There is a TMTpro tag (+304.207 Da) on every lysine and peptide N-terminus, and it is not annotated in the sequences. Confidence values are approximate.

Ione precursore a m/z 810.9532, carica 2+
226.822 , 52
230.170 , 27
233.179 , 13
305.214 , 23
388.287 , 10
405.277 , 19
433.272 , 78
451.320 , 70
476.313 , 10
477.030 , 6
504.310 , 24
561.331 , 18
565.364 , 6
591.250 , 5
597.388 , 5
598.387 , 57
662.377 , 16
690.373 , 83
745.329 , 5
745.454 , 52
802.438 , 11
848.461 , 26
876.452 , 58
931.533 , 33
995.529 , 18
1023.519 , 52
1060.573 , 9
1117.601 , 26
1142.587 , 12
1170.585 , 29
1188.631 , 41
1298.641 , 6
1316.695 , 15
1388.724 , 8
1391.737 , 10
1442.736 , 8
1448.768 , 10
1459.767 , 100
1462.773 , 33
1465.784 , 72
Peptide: QAGEWFFK
Conf.: 99%
PTMs: only the fixed ones
Protein: YchJ-like middle NTF2-like domain-containing protein (Bd1316, Q6MNE2)
Position in protein: 114-121
Measured neutral mass: 1619.892 Da
Stretches of unproven order: none
Annotation:
226.822 , 52 (unknown)
230.170 , 27 (unknown)
233.179 , 13 (unknown)
305.214 , 23 (whole tag)
388.287 , 10 (unknown)
405.277 , 19 (a1)
433.272 , 78 (b1)
451.320 , 70 (y1)
476.313 , 10 (a2)
477.030 , 6 (unknown)
504.310 , 24 (b2)
561.331 , 18 (b3)
565.364 , 6 (unknown)
591.250 , 5 (unknown)
597.388 , 5 (unknown)
598.387 , 57 (y2)
662.377 , 16 (a4)
690.373 , 83 (b4)
745.329 , 5 (unknown)
745.454 , 52 (y3)
802.438 , 11 (parent-NH3++)
848.461 , 26 (a5)
876.452 , 58 (b5)
931.533 , 33 (y4)
995.529 , 18 (a6)
1023.519 , 52 (b6)
1060.573 , 9 (y5)
1117.601 , 26 (y6)
1142.587 , 12 (a7)
1170.585 , 29 (b7)
1188.631 , 41 (y7)
1298.641 , 6 (unknown)
1316.695 , 15 (unknown)
1388.724 , 8 (unknown)
1391.737 , 10 (unknown)
1442.736 , 8 (unknown)
1448.768 , 10 (unknown)
1459.767 , 100 (unknown)
1462.773 , 33 (unknown)
1465.784 , 72 (unknown)

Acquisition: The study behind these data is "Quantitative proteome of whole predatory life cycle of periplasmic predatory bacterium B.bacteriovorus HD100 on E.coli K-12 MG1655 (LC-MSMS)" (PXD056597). Sample origin: Bdellovibrio bacteriovorus HD100. Sample conditions: strain: HD100 and K-12 MG1655; material: cell pellet; genotype: wild type; medium: Ca/HEPES buffer. The peptides come from proteins digested with trypsin. The measurements were made on Orbitrap Fusion Lumos.